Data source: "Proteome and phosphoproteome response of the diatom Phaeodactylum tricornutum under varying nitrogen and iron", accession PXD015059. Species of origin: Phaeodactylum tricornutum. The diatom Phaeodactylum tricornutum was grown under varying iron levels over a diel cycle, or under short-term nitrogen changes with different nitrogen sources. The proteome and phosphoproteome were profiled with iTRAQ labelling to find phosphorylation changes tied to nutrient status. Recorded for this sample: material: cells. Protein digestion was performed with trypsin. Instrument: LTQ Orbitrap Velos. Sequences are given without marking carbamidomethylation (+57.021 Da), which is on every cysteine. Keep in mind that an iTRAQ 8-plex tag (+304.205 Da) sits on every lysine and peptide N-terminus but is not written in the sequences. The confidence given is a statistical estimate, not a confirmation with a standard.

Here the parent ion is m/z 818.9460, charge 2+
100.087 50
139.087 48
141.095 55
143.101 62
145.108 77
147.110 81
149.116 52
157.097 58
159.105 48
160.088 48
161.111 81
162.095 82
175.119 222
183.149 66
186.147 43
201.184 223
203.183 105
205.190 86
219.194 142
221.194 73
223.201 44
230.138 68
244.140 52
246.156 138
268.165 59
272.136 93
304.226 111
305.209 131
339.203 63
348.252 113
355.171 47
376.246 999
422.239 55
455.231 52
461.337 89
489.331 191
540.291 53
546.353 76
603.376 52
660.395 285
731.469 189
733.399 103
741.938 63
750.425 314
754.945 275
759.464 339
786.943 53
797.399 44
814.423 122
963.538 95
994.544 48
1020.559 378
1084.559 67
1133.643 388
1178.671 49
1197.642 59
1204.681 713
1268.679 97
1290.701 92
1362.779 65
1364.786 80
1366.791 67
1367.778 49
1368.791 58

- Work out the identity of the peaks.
    175.119 y1
  246.156 y2
  376.246 b1
  489.331 b2
  546.353 b3
  603.376 b4
  660.395 b5
  759.464 b6
  814.423 y8-CH4SO
  1084.559 y12-CH4SO
  1197.642 y13-CH4SO
  348.252 a1
  461.337 a2
  731.469 a6
  786.943 prec-CH4SO^2+
  268.165 PIG internal
  339.203 PIGA internal
  305.209 intact tag

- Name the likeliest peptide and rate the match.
  ALGGGVPIGAM(ox)M(ox)AR
Chance of being right: 0.99
Lower-ranked matches: nothing close

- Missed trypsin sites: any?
  The peptide contains none.